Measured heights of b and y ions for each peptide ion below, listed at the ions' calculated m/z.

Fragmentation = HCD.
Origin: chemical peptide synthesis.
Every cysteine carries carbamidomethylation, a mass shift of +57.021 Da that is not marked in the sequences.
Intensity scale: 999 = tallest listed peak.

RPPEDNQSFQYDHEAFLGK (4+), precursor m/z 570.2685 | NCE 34
MZ 147.113; int 480; id y1
MZ 159.113; int 20; id y3++
MZ 176.111; int 20; id b3++
MZ 204.134; int 649; id y2
MZ 240.632; int 30; id b4++
MZ 254.161; int 679; id b2
MZ 298.145; int 60; id b5++
MZ 317.218; int 270; id y3
MZ 351.214; int 50; id b3
MZ 355.167; int 230; id b6++
MZ 401.216; int 150; id y7++
MZ 419.196; int 110; id b7++
MZ 458.730; int 100; id y8++
MZ 462.712; int 50; id b8++
MZ 464.287; int 140; id y4
MZ 480.257; int 440; id b4
MZ 535.324; int 210; id y5
MZ 540.261; int 240; id y9++
MZ 595.283; int 999; id b5
MZ 604.291; int 190; id y10++
MZ 664.366; int 160; id y6
MZ 677.825; int 350; id y11++
MZ 709.326; int 410; id b6
MZ 721.341; int 340; id y12++
MZ 801.425; int 150; id y7
MZ 837.385; int 90; id b7
MZ 916.452; int 150; id y8
MZ 1061.479; int 30; id y18++
MZ 1079.516; int 190; id y9
MZ 1207.574; int 50; id y10

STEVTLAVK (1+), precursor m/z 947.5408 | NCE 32
MZ 147.113; int 294; id y1
MZ 189.087; int 141; id b2
MZ 246.181; int 435; id y2
MZ 317.218; int 870; id y3
MZ 318.130; int 964; id b3
MZ 417.198; int 505; id b4
MZ 430.302; int 823; id y4
MZ 518.246; int 987; id b5
MZ 531.350; int 811; id y5
MZ 631.330; int 576; id b6
MZ 702.367; int 999; id b7
MZ 801.435; int 235; id b8

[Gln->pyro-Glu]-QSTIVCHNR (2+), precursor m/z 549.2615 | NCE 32
MZ 175.119; int 80; id y1
MZ 289.162; int 170; id y2
MZ 293.629; int 100; id y4++
MZ 300.119; int 50; id b3
MZ 343.164; int 200; id y5++
MZ 399.706; int 90; id y6++
MZ 413.203; int 350; id b4
MZ 426.221; int 310; id y3
MZ 450.229; int 60; id y7++
MZ 493.745; int 20; id y8++
MZ 512.271; int 80; id b5
MZ 586.251; int 999; id y4
MZ 685.320; int 849; id y5
MZ 798.404; int 90; id y6
MZ 809.361; int 10; id b7
MZ 899.452; int 10; id y7
MZ 923.404; int 10; id b8

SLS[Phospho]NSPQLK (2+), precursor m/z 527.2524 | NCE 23
MZ 147.113; int 200; id y1
MZ 201.123; int 460; id b2
MZ 260.197; int 100; id y2
MZ 483.736; int 50; id y8++
MZ 485.308; int 310; id y4
MZ 569.197; int 50; id b5
MZ 572.340; int 180; id y5
MZ 686.383; int 160; id y6
MZ 853.382; int 999; id y7
MZ 907.392; int 40; id b8

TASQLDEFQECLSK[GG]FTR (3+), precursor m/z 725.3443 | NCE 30
MZ 173.092; int 859; id b2
MZ 175.119; int 240; id y1
MZ 260.124; int 110; id b3
MZ 276.167; int 250; id y2
MZ 333.190; int 10; id y4++
MZ 376.706; int 80; id y5++
MZ 388.183; int 100; id b4
MZ 423.235; int 500; id y3
MZ 433.248; int 40; id y6++
MZ 501.267; int 90; id b5
MZ 513.263; int 100; id y7++
MZ 577.785; int 40; id y8++
MZ 616.294; int 70; id b6
MZ 641.814; int 80; id y9++
MZ 665.373; int 300; id y4
MZ 715.348; int 190; id y10++
MZ 745.336; int 100; id b7
MZ 752.405; int 999; id y5
MZ 779.870; int 110; id y11++
MZ 837.383; int 280; id y12++
MZ 865.489; int 450; id y6
MZ 876.399; int 20; id b14++
MZ 892.405; int 70; id b8
MZ 893.925; int 310; id y13++
MZ 949.933; int 80; id b15++
MZ 957.954; int 40; id y14++
MZ 1001.470; int 190; id y15++
MZ 1020.463; int 30; id b9
MZ 1025.520; int 589; id y7
MZ 1149.506; int 20; id b10
MZ 1154.562; int 569; id y8
MZ 1282.621; int 230; id y9
MZ 1429.689; int 100; id y10
MZ 1558.732; int 40; id y11
MZ 1673.759; int 40; id y12

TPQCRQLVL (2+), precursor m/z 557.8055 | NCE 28
MZ 132.102; int 80; id y1
MZ 199.108; int 100; id b2
MZ 231.170; int 190; id y2
MZ 327.166; int 20; id b3
MZ 386.182; int 240; id b6++
MZ 442.724; int 999; id b7++
MZ 458.755; int 50; id y7++
MZ 487.197; int 10; id b4
MZ 492.258; int 759; id b8++
MZ 507.282; int 659; id y8++
MZ 628.414; int 50; id y5
MZ 643.298; int 30; id b5
MZ 771.357; int 130; id b6
MZ 788.445; int 200; id y6
MZ 884.441; int 450; id b7
MZ 916.503; int 310; id y7
MZ 983.509; int 100; id b8
MZ 1013.556; int 60; id y8

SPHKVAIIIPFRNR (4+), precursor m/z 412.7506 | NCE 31
MZ 175.119; int 100; id y1
MZ 185.092; int 120; id b2
MZ 275.161; int 20; id b5++
MZ 289.162; int 20; id y2
MZ 310.679; int 40; id b6++
MZ 322.151; int 40; id b3
MZ 345.196; int 729; id y5++
MZ 367.221; int 50; id b7++
MZ 401.738; int 519; id y6++
MZ 423.763; int 30; id b8++
MZ 442.950; int 20; id y11+++
MZ 450.246; int 30; id b4
MZ 458.280; int 999; id y7++
MZ 488.637; int 330; id y12+++
MZ 491.961; int 20; id b13+++
MZ 514.822; int 430; id y8++
MZ 520.988; int 70; id y13+++
MZ 550.340; int 420; id y9++
MZ 592.331; int 10; id y4
MZ 599.875; int 280; id y10++
MZ 620.352; int 80; id b6
MZ 663.922; int 150; id y11++
MZ 689.384; int 190; id y5
MZ 732.452; int 10; id y12++
MZ 733.436; int 40; id b7
MZ 802.468; int 20; id y6

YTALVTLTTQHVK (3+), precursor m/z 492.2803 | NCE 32
MZ 147.113; int 208; id y1
MZ 246.181; int 125; id y2
MZ 265.118; int 395; id b2
MZ 306.677; int 42; id y5++
MZ 336.155; int 125; id b3
MZ 357.201; int 135; id y6++
MZ 383.240; int 333; id y3
MZ 413.743; int 104; id y7++
MZ 449.239; int 125; id b4
MZ 464.267; int 208; id y8++
MZ 511.299; int 135; id y4
MZ 513.801; int 187; id y9++
MZ 548.308; int 52; id b5
MZ 570.343; int 94; id y10++
MZ 605.861; int 104; id y11++
MZ 612.346; int 468; id y5
MZ 649.356; int 31; id b6
MZ 656.385; int 52; id y12++
MZ 713.394; int 999; id y6
MZ 826.478; int 437; id y7
MZ 927.526; int 780; id y8
MZ 1026.594; int 250; id y9
MZ 1139.678; int 31; id y10

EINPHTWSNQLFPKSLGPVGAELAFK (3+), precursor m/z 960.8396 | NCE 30
MZ 147.113; int 470; id y1
MZ 243.134; int 294; id b2
MZ 294.181; int 646; id y2
MZ 357.177; int 118; id b3
MZ 365.218; int 411; id y3
MZ 478.302; int 294; id y4
MZ 591.289; int 294; id b5
MZ 604.278; int 294; id b10++
MZ 660.820; int 118; id b11++
MZ 692.336; int 235; id b6
MZ 707.409; int 881; id y14++
MZ 735.404; int 294; id y7
MZ 780.943; int 235; id y15++
MZ 931.525; int 529; id y9
MZ 965.448; int 294; id b8
MZ 975.497; int 118; id b17++
MZ 988.546; int 999; id y10
MZ 1095.091; int 294; id y20++
MZ 1101.630; int 353; id y11
MZ 1145.615; int 411; id y21++
MZ 1188.662; int 705; id y12
MZ 1207.549; int 353; id b10
MZ 1262.671; int 411; id y23++
MZ 1320.633; int 470; id b11
MZ 1413.810; int 881; id y14
MZ 1467.702; int 470; id b12

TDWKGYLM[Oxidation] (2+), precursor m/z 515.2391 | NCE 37
MZ 166.053; int 999; id y1
MZ 217.082; int 260; id b2
MZ 279.137; int 320; id y2
MZ 403.161; int 40; id b3
MZ 432.716; int 30; id b7++
MZ 442.201; int 30; id y3
MZ 499.222; int 50; id y4
MZ 531.256; int 20; id b4
MZ 588.278; int 70; id b5
MZ 627.317; int 170; id y5
MZ 751.341; int 90; id b6
MZ 813.396; int 210; id y6
MZ 864.425; int 50; id b7
MZ 928.423; int 50; id y7

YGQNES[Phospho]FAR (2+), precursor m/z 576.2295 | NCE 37
MZ 175.119; int 999; id y1
MZ 221.092; int 519; id b2
MZ 246.156; int 659; id y2
MZ 349.151; int 230; id b3
MZ 393.224; int 549; id y3
MZ 560.223; int 170; id y4
MZ 803.308; int 160; id y6
MZ 988.388; int 150; id y8

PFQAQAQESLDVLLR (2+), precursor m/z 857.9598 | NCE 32
MZ 175.119; int 270; id y1
MZ 245.128; int 579; id b2
MZ 288.203; int 120; id y2
MZ 373.187; int 999; id b3
MZ 401.287; int 230; id y3
MZ 444.224; int 410; id b4
MZ 500.355; int 440; id y4
MZ 572.283; int 200; id b5
MZ 615.382; int 130; id y5
MZ 643.320; int 150; id b6
MZ 728.466; int 100; id y6
MZ 735.899; int 30; id y13++
MZ 771.378; int 50; id b7
MZ 815.499; int 380; id y7
MZ 900.421; int 40; id b8
MZ 944.541; int 430; id y8
MZ 1072.600; int 579; id y9
MZ 1143.637; int 959; id y10
MZ 1215.564; int 30; id b11
MZ 1271.695; int 500; id y11
MZ 1342.733; int 659; id y12
MZ 1470.791; int 200; id y13
MZ 1617.859; int 50; id y14

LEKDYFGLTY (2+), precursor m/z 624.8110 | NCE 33
MZ 182.081; int 829; id y1
MZ 243.134; int 140; id b2
MZ 283.129; int 999; id y2
MZ 371.229; int 40; id b3
MZ 396.213; int 20; id y3
MZ 483.750; int 20; id b8++
MZ 486.256; int 110; id b4
MZ 534.274; int 60; id b9++
MZ 568.269; int 50; id y9++
MZ 649.319; int 80; id b5
MZ 796.388; int 100; id b6
MZ 853.409; int 380; id b7
MZ 966.493; int 310; id b8
MZ 1006.488; int 120; id y8
MZ 1067.541; int 70; id b9
MZ 1135.531; int 30; id y9

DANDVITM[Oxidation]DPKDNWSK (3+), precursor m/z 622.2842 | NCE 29
MZ 147.113; int 70; id y1
MZ 187.071; int 200; id b2
MZ 234.145; int 90; id y2
MZ 301.114; int 80; id b3
MZ 416.141; int 240; id b4
MZ 420.224; int 20; id y3
MZ 437.725; int 180; id y7++
MZ 495.238; int 20; id y8++
MZ 515.210; int 60; id b5
MZ 534.267; int 70; id y4
MZ 568.756; int 120; id y9++
MZ 619.280; int 699; id y10++
MZ 649.294; int 50; id y5
MZ 675.822; int 999; id y11++
MZ 725.356; int 370; id y12++
MZ 777.389; int 20; id y6
MZ 782.869; int 260; id y13++
MZ 839.891; int 200; id y14++
MZ 874.442; int 320; id y7
MZ 989.469; int 70; id y8
MZ 1136.504; int 50; id y9
MZ 1237.552; int 100; id y10
MZ 1350.636; int 20; id y11